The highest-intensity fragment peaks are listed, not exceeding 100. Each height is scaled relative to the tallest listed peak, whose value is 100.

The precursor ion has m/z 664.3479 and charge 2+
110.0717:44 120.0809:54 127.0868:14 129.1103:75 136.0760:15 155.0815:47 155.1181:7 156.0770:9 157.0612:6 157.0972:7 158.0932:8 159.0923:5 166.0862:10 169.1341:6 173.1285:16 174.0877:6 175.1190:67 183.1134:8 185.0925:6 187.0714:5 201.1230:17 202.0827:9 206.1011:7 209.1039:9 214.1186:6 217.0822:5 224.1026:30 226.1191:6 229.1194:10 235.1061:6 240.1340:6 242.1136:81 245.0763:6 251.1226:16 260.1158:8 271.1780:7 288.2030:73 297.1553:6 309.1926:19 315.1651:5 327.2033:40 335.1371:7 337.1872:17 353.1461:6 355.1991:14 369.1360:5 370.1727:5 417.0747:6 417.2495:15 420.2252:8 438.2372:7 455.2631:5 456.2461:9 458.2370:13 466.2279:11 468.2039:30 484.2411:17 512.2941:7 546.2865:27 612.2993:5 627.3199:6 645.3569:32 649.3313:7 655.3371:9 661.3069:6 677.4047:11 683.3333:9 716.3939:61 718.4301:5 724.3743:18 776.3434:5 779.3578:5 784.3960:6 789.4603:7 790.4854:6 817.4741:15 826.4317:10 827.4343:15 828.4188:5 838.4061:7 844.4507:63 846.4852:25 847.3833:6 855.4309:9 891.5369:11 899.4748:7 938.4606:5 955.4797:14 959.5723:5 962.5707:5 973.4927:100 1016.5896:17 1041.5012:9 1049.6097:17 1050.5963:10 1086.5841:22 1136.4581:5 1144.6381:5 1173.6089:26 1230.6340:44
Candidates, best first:
1) PGSIEQAVEEIR, probability 99%
Modifications: none; Formula: C56H94N16O21; Precursor error: +2.5 ppm; Backbone bonds with an ion: 11 of 11; Source protein: Tumor protein p63-regulated gene 1-like protein (TPRG1L, Q5T0D9); Residues: 68-79; Organism: Homo sapiens; Observed mass: 1326.681 Da; Residues the ladder does not order: none
Interpreted peaks:
- y8, 973.4927
- b3, 242.1136
- y2, 288.2030
- y1, 175.1190
- y7, 844.4507
- y6, 716.3939
- b2, 155.0815
- y11, 1230.6340
- a4, 327.2033
- y5, 645.3569
- b3-H2O, 224.1026
- y4, 546.2865
- y10, 1173.6089
- y9, 1086.5841
- b5, 484.2411
- int(SI), 201.1230
- b4-H2O, 337.1872
- int(SI-CO), 173.1285
- y7-NH3, 827.4343
- y3, 417.2495
- y8-H2O, 955.4797
- a2, 127.0868
- b4, 355.1991
- b5-H2O, 466.2279
- int(VE), 229.1194
- b7, 683.3333
- precursor-H2O^2+, 655.3371
- a5, 456.2461
- int(SI-H2O), 183.1134
- y1-NH3, 158.0932
- y2-NH3, 271.1780
- a3, 214.1186
- b6, 612.2993

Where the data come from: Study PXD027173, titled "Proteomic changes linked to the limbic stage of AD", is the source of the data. Sampled organism(s): Homo sapiens. Experimental condition: material: brain tissue, entorhinal cortex; clinical group: Alzheimer's disease (Braak stage III-IV); extract: NAS-d3 chemical acetylation, unenriched peptides (global proteome and acetylome). The proteins underwent trypsin digestion. Mass spectrometer: Q Exactive HF. Fragmentation method: HCD.